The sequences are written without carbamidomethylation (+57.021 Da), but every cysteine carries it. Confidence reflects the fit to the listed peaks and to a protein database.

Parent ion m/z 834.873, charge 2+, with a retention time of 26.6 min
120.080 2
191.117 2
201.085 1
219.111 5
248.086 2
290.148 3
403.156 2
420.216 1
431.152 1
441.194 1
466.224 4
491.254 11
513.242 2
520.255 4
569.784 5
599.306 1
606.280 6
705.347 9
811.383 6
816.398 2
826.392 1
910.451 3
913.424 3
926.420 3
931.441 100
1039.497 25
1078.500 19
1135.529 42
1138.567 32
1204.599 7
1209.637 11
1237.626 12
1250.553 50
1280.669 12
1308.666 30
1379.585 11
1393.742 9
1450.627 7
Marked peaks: 420.22 [y(4)], 491.25 [y(5) +A], 606.28 [y(6) +D], 705.35 [y(7) +V], 931.44 [y(9) +PE], 466.22 [y(9)++], 1078.50 [y(10) +F], 1135.53 [y(11) +G], 1250.55 [y(12) +N(+0.98)], 1379.59 [y(13) +E], 1450.63 [y(14) +A], 219.11 [b(2) +FA], 290.15 [b(3) +A], 913.42 [y(9)-H2O], 191.12 [a(2)], 201.09 [internal-AE], 441.19 [internal-PEVD], 120.08 [imm F]
Matches:
#1 FAAEN(+0.98)GFPEVDASTGR, firm
Elemental formula: C72H105N19O27
Intensity explained: 62%
Backbone bonds with an ion: 10 of 15
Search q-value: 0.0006
Protein: oligopeptidase A (PPAR00522_LOCUS4570, A0A7S0UST3)
Stretches of unproven order: F1-A2, P8-E9, S13-R16

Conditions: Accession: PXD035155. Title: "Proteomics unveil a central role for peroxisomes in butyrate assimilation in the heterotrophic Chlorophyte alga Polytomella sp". The sample originates from Polytomella sp. SAG 198.80. Experimental condition: strain: SAG 198.80; material: cells; medium: HAP medium with acetate (1 gC/L); time: exponential growth phase. Proteins were digested with trypsin. Run on Q Exactive HF.